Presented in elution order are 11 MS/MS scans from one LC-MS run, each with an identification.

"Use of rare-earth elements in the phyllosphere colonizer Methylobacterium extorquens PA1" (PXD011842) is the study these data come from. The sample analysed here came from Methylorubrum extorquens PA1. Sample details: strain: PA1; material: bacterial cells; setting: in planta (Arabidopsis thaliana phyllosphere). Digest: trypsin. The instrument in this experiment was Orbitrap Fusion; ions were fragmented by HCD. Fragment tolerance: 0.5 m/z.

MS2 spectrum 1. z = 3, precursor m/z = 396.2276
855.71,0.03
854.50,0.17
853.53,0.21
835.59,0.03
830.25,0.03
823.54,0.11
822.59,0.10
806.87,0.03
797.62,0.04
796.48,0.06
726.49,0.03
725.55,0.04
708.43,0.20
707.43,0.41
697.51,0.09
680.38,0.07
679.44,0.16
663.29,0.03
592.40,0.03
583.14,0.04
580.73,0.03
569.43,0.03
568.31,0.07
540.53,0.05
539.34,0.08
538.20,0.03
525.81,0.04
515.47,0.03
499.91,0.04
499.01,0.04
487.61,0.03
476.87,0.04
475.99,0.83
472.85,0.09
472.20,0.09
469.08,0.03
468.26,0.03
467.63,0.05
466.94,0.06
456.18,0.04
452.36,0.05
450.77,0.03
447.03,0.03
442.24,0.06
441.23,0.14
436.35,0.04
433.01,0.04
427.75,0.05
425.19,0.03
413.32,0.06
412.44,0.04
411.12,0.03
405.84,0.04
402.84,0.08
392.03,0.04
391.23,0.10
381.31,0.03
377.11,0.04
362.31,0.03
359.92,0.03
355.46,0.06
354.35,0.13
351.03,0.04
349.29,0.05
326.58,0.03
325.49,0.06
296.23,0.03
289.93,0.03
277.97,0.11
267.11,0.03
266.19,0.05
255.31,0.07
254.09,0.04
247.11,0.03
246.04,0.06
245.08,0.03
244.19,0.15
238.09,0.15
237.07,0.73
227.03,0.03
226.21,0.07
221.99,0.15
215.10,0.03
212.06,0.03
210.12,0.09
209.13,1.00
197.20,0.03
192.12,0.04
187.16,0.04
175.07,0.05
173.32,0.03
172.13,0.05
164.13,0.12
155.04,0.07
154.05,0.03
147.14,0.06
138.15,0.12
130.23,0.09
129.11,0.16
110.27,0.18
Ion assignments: 147.14 = y(1), 244.19 = y(2), 568.31 = y(5), 697.51 = y(6), 796.48 = y(7), 853.53 = y(8), 475.99 = y(9)^2, 237.07 = b(2), 391.23 = b(4), 129.11 = y(1)-H2O, 679.44 = y(6)-H2O, 209.13 = a(2), 472.20 = b(9)^2 or b(5)-H2O, 569.43 = y(5) iso1, 797.62 = y(7) iso1
Matches: {"HVPGVERPAPK": "99%"}

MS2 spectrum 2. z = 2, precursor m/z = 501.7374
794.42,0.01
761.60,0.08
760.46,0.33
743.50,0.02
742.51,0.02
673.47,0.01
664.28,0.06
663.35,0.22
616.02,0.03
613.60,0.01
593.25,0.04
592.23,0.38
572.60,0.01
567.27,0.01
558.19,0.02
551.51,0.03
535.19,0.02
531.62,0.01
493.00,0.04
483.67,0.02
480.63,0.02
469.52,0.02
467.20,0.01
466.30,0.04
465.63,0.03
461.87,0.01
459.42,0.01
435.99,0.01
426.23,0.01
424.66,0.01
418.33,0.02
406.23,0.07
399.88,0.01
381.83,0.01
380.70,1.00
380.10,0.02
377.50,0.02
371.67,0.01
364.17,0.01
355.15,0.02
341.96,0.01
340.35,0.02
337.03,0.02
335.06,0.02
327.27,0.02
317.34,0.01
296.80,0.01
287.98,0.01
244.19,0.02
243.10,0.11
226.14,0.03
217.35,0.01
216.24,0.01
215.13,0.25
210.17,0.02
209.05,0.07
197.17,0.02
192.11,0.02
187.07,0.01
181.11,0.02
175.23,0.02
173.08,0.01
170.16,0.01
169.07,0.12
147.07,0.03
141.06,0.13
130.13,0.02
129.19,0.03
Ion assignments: 175.23 = y(1), 406.23 = y(3), 535.19 = y(4), 592.23 = y(5), 663.35 = y(6), 760.46 = y(7), 380.70 = y(7)^2, 243.10 = b(2), 215.13 = a(2), 493.00 = precursor-H2O^2, 593.25 = y(5) iso1, 664.28 = y(6) iso1, 761.60 = y(7) iso1
Matches: {"LEPAGEAC(+57.02)R": "99%"}

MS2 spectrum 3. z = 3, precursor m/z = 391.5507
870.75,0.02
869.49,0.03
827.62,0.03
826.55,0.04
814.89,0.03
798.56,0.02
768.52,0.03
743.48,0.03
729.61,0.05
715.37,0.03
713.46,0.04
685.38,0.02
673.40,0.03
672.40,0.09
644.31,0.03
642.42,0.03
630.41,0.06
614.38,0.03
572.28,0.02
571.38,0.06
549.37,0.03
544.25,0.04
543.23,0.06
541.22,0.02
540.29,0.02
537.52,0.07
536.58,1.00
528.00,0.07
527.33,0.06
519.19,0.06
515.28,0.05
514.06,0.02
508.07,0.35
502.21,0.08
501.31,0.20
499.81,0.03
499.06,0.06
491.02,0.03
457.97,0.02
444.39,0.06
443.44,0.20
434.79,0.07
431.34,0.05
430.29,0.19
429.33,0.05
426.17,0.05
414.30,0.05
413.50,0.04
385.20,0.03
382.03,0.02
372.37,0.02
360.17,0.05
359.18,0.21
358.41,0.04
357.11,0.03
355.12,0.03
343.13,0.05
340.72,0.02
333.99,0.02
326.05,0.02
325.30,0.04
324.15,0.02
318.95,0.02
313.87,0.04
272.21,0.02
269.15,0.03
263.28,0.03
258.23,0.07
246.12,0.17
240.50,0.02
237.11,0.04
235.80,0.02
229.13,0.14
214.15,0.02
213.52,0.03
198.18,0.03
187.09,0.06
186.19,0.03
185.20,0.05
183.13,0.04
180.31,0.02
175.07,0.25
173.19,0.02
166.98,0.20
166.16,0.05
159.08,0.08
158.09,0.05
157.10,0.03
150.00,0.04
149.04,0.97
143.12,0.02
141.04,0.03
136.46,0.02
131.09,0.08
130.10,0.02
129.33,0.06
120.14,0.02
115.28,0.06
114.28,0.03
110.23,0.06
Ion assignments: 175.07 = y(1), 246.12 = y(2), 359.18 = y(3), 430.29 = y(4), 501.31 = y(5), 630.41 = y(6), 443.44 = y(8)^2, 508.07 = y(9)^2, 536.58 = y(10)^2, 159.08 = b(2), 543.23 = b(5), 672.40 = b(6), 229.13 = y(2)-NH3, 131.09 = a(2), 360.17 = y(3) iso1, 431.34 = y(4) iso1, 502.21 = y(5) iso1, 673.40 = b(6) iso1
Matches: {"TGERVEAAIAR": "99%"}

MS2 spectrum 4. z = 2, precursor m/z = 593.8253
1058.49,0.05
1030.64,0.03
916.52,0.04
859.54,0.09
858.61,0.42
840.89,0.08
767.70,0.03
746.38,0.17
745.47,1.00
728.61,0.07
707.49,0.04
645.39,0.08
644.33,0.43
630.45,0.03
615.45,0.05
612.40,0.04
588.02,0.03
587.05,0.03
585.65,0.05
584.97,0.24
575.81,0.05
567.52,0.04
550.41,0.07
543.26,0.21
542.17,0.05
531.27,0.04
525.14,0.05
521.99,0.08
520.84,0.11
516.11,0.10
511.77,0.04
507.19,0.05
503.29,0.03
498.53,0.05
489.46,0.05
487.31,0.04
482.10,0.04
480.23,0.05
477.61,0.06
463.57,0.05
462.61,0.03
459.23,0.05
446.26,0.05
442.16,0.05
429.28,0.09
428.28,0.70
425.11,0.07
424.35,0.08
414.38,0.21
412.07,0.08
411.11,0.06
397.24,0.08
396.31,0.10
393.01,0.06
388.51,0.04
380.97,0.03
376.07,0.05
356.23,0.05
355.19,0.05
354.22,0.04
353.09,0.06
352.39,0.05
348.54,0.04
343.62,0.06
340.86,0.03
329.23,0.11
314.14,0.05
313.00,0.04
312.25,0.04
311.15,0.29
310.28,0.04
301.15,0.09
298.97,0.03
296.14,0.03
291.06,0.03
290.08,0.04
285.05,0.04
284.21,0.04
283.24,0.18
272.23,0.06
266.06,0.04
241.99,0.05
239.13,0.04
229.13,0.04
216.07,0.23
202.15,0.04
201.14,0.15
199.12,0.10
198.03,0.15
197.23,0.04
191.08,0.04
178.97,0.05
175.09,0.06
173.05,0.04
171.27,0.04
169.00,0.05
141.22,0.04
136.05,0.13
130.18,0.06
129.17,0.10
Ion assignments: 175.09 = y(1), 428.28 = y(4), 543.26 = y(5), 644.33 = y(6), 745.47 = y(7), 858.61 = y(8), 129.17 = b(2), 216.07 = b(3), 329.23 = b(4), 520.84 = y(10)-H2O^2, 198.03 = b(3)-H2O, 311.15 = b(4)-H2O, 424.35 = b(5)-H2O, 301.15 = a(4), 414.38 = a(5), 584.97 = precursor-H2O^2, 429.28 = y(4) iso1, 645.39 = y(6) iso1, 746.38 = y(7) iso1, 859.54 = y(8) iso1
Matches: {"GASLLTTDPVGR": "99%"}

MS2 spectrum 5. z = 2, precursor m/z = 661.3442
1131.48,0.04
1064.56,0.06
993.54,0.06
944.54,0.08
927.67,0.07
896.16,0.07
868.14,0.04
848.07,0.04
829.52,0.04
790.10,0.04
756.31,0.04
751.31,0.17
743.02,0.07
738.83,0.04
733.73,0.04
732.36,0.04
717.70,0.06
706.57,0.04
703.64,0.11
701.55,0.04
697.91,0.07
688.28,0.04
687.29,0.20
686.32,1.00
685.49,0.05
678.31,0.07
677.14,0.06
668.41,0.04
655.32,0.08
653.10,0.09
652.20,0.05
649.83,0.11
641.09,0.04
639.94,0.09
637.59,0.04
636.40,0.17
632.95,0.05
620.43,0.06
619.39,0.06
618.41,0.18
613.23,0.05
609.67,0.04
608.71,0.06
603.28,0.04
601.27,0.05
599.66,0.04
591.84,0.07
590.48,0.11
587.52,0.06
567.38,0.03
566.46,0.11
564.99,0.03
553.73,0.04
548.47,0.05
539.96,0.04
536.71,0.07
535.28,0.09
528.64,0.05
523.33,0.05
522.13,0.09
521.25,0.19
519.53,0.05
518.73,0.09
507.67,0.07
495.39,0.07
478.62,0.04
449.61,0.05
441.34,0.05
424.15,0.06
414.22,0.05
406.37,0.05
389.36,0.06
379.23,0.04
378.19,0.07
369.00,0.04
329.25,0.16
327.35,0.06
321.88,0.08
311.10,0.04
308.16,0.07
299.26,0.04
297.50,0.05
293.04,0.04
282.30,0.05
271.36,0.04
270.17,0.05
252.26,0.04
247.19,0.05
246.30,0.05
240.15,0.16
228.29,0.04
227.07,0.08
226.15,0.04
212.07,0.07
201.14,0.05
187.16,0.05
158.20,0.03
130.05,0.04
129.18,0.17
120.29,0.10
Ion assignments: 378.19 = y(3), 686.32 = y(7), 993.54 = y(10), 1064.56 = y(11), 329.25 = b(3), 636.40 = b(6), 944.54 = b(10), 521.25 = b(11)^2, 668.41 = y(7)-H2O, 240.15 = b(2)-H2O, 311.10 = b(3)-H2O, 618.41 = b(6)-H2O, 495.39 = a(5), 120.29 = immonium F, 637.59 = b(6) iso1, 687.29 = y(7) iso1
Matches: {"EKAPPLPPGGPDF": "99%"}

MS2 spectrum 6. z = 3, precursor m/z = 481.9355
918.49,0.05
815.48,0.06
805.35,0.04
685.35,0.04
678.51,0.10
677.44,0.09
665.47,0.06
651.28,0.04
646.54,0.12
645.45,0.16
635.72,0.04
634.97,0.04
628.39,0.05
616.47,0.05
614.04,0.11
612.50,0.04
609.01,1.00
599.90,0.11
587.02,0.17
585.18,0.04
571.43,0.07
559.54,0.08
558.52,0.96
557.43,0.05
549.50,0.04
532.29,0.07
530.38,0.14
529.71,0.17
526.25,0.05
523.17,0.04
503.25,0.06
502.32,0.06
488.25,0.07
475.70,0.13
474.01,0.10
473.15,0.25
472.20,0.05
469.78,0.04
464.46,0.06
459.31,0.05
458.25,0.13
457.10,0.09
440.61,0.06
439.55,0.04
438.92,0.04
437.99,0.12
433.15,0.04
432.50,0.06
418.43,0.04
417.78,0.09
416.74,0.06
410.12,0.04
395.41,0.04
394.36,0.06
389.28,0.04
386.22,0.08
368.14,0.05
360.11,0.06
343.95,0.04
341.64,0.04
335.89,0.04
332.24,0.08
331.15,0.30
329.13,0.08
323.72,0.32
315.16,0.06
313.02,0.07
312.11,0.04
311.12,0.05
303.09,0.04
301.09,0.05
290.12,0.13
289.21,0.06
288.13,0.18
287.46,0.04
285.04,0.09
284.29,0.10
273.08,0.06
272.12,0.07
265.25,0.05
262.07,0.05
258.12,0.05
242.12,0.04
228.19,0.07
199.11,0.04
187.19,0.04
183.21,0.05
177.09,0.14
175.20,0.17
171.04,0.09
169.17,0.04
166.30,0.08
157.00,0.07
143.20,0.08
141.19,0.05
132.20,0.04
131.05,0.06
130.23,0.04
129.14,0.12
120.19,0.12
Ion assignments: 175.20 = y(1), 331.15 = y(2), 323.72 = y(5)^2, 473.15 = y(8)^2, 529.71 = y(9)^2, 558.52 = y(10)^2, 609.01 = y(11)^2, 228.19 = b(3), 329.13 = b(4), 386.22 = b(5), 612.50 = b(7), 599.90 = y(11)-H2O^2
Matches: {"GGLTGILADSLDRR": "99%"}

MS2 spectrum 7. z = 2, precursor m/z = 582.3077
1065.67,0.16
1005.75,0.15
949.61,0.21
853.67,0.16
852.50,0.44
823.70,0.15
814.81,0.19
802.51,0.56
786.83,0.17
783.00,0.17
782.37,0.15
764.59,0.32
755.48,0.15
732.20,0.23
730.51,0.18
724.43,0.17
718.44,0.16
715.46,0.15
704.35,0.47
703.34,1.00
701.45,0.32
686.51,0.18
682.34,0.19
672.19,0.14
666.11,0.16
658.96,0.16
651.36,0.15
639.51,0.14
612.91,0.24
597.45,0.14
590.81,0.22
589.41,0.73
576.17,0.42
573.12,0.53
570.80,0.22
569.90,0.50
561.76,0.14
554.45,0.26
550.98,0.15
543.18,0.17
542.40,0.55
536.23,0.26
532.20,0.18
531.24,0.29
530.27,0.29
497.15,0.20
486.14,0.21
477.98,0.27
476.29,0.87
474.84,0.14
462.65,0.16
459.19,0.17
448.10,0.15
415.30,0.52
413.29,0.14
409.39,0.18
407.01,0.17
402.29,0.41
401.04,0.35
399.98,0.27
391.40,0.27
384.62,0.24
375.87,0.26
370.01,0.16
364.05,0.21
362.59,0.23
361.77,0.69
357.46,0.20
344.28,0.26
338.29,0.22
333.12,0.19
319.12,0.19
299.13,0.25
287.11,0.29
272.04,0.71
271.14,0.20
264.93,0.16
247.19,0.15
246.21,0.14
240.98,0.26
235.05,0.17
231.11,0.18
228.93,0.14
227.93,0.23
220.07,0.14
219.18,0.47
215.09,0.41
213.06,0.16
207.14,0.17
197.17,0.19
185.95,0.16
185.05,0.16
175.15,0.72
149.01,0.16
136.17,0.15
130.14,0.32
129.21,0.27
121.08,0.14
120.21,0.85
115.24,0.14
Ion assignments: 175.15 = y(1), 476.29 = y(4), 589.41 = y(5), 703.34 = y(6), 802.51 = y(7), 949.61 = y(8), 215.09 = b(2), 197.17 = b(2)-H2O, 344.28 = b(3)-H2O, 573.12 = precursor-H2O^2, 120.21 = immonium F, 704.35 = y(6) iso1
Matches: {"VDFVNISVDR": "99%"}

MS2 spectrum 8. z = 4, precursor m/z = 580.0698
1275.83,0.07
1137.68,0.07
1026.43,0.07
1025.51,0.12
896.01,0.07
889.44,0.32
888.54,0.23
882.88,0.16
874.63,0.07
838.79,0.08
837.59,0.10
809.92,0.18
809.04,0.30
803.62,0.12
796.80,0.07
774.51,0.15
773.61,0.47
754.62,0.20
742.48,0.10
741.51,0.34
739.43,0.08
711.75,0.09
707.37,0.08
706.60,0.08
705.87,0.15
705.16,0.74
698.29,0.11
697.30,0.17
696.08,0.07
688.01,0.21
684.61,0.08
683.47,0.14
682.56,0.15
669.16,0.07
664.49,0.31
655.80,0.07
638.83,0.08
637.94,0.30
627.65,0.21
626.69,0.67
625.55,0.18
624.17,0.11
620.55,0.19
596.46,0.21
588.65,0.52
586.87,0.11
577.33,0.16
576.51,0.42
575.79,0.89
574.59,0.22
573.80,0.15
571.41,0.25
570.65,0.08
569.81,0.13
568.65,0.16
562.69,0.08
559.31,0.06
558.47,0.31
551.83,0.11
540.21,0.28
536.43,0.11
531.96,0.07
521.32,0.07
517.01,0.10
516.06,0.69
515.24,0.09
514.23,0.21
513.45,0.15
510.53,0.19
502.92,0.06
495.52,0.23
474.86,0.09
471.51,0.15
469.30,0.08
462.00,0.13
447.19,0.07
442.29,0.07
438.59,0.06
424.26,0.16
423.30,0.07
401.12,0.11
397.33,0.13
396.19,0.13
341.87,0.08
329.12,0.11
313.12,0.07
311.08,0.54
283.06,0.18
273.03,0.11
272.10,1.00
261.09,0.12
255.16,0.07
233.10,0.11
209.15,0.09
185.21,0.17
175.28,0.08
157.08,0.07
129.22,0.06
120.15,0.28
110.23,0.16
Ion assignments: 175.28 = y(1), 272.10 = y(2), 401.12 = y(3), 514.23 = y(4), 741.51 = y(6), 888.54 = y(7), 1025.51 = y(8), 513.45 = y(8)^2, 705.16 = y(12)^2, 773.61 = y(13)^2, 516.06 = y(13)^3, 809.04 = y(14)^2, 882.88 = y(15)^2, 626.69 = y(16)^3, 664.49 = y(17)^3, 688.01 = y(18)^3, 711.75 = y(19)^3, 157.08 = y(1)-H2O, 255.16 = y(2)-NH3, 696.08 = y(12)-H2O^2, 311.08 = b(4)-NH3, 423.30 = b(5)-H2O, 424.26 = b(5)-NH3, 536.43 = b(6)-H2O, 474.86 = b(10)-H2O^2, 637.94 = b(13)-H2O^2, 706.60 = b(14)-H2O^2, 588.65 = y(15)^3 or b(12)-H2O^2, 575.79 = precursor-H2O^4, 110.23 = immonium H, 120.15 = immonium F, 515.24 = y(4) iso1, 742.48 = y(6) iso1, 1026.43 = y(8) iso1
Matches: {"QGAALLFAHGLNVHFNLIEPR": "99%"}

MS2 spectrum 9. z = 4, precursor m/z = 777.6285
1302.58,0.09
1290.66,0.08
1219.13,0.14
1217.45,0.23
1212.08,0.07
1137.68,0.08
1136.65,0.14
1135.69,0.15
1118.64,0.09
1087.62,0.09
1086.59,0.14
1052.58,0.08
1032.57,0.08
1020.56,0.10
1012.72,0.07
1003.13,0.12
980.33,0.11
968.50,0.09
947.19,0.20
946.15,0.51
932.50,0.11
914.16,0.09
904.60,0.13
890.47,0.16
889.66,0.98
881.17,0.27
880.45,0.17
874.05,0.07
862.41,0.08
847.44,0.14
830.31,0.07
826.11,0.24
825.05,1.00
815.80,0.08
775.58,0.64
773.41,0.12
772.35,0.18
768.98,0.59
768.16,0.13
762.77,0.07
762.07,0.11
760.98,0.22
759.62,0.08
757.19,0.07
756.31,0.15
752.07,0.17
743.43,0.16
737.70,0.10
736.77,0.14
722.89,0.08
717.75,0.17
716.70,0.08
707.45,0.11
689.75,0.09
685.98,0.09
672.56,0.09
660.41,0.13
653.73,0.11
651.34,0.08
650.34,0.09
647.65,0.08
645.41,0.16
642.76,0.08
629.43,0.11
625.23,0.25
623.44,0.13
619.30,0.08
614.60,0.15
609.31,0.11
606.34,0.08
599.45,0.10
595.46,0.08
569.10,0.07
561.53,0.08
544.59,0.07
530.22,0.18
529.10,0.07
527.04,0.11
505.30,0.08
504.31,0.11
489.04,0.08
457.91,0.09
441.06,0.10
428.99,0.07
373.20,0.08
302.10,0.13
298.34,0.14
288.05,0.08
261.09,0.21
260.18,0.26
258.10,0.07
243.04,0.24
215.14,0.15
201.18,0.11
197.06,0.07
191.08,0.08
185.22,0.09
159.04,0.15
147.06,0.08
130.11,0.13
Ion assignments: 147.06 = y(1), 260.18 = y(2), 650.34 = y(5), 1020.56 = y(9), 1135.69 = y(10), 660.41 = y(12)^2, 717.75 = y(13)^2, 775.58 = y(14)^2, 825.05 = y(15)^2, 889.66 = y(16)^2, 946.15 = y(17)^2, 457.91 = b(7)^2, 1086.59 = b(9), 1217.45 = b(10), 609.31 = b(10)^2, 130.11 = y(1)-NH3, 504.31 = y(4)-H2O, 932.50 = y(8)-NH3, 815.80 = y(15)-H2O^2, 1302.58 = y(12)-NH3 or a(11), 159.04 = immonium W, 1087.62 = b(9) iso1
Matches: {"WKEIELDDGMIEVDDAIDANGKQFDLK": "99%"}

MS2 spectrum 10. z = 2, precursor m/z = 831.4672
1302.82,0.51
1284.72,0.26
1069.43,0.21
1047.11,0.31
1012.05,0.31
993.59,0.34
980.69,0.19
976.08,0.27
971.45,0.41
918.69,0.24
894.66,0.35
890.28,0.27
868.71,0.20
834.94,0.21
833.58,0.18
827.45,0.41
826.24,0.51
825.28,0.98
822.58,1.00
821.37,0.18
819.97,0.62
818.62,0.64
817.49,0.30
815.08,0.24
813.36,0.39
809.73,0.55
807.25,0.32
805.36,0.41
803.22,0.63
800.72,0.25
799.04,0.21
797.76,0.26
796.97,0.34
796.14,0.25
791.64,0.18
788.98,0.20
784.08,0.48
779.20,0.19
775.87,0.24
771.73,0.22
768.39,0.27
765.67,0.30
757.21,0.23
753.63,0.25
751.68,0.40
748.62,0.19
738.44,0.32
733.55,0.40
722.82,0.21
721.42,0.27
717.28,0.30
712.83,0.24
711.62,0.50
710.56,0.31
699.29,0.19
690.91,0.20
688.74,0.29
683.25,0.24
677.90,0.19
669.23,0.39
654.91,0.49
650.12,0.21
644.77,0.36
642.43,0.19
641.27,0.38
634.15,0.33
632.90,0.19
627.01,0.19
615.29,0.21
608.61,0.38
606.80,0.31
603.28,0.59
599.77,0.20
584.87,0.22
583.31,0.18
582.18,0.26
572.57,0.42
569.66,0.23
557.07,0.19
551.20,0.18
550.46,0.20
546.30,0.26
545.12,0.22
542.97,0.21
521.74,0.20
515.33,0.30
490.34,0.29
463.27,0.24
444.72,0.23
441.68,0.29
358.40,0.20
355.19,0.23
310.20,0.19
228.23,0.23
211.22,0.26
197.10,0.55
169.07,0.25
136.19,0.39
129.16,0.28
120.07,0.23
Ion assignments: 490.34 = y(5), 710.56 = y(7), 809.73 = y(8), 993.59 = y(10), 603.28 = y(12)^2, 1302.82 = y(13), 733.55 = y(14)^2, 197.10 = b(2), 669.23 = b(6), 129.16 = y(1)-H2O, 1284.72 = y(13)-H2O, 169.07 = a(2), 822.58 = precursor-H2O^2, 136.19 = immonium Y
Matches: {"VPYPIVALVGYTNAGK": "90%"}

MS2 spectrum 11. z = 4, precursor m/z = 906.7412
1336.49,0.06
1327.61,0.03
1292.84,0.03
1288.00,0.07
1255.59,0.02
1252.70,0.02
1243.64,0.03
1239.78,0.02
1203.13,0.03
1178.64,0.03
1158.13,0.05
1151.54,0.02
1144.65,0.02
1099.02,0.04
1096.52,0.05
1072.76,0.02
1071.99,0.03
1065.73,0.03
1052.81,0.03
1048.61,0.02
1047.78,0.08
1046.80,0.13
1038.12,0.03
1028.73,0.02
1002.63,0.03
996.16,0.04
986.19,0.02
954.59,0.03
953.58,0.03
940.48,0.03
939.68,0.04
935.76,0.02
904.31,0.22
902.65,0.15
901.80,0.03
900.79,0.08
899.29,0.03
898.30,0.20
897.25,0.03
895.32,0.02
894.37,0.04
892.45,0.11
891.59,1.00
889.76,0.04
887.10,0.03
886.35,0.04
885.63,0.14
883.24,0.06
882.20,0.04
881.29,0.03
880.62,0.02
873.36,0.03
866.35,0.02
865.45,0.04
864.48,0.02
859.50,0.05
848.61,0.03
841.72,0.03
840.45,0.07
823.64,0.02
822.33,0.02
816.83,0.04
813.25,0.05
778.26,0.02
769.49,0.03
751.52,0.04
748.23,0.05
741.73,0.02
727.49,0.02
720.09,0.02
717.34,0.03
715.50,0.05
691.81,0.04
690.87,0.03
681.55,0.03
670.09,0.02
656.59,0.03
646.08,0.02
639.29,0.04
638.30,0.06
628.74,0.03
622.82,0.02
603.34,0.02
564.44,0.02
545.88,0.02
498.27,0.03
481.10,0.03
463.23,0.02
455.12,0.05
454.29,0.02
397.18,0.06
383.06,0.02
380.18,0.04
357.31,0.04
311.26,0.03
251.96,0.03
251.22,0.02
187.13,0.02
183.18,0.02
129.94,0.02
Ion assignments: 357.31 = y(3), 904.31 = y(16)^2, 1046.80 = y(19)^2, 891.59 = y(25)^3, 840.45 = b(9), 953.58 = b(10), 885.63 = y(25)-H2O^3 or y(25)-NH3^3, 902.65 = precursor-H2O^4
Matches: {"MAPLADGLAIPPGQTVTLAPSGHHLMFLDLTTPLK": "90%"}